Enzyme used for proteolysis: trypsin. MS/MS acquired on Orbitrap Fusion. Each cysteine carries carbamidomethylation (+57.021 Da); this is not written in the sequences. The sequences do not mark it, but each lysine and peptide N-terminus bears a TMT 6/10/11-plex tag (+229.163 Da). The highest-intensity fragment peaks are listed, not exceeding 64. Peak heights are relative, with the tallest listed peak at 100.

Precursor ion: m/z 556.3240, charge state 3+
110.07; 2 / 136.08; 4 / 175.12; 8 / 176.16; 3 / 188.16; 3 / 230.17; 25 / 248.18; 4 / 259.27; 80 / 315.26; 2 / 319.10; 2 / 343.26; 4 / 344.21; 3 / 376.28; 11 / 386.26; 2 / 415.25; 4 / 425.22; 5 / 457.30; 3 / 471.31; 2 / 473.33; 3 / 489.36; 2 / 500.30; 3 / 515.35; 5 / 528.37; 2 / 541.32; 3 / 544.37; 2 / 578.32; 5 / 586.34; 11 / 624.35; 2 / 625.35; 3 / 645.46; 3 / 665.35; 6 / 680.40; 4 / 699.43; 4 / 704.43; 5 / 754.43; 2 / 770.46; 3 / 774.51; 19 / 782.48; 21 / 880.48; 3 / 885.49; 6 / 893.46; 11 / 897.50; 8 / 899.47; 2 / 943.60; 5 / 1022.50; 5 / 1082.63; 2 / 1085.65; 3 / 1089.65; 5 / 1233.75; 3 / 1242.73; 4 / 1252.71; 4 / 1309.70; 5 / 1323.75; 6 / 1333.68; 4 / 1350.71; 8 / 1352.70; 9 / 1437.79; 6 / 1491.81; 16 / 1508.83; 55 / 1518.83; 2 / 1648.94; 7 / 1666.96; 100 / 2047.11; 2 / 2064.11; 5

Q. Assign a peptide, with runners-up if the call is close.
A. NAYSLDEIKR [confident]

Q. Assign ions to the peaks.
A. imm(Y) (136.08); y1+ (175.12); intact tag (230.17); b1+ (344.21); b2+ (415.25); y2-NH3+ (515.35); b3+ (578.32); y3+ (645.46); b4+ (665.35); y4+ (774.51); b6+ (893.46); b7+ (1022.50); y7+ (1089.65); y8+ (1252.71); y9+ (1323.75); parent+ (1666.96)

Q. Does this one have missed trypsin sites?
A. 1 in total, after K9.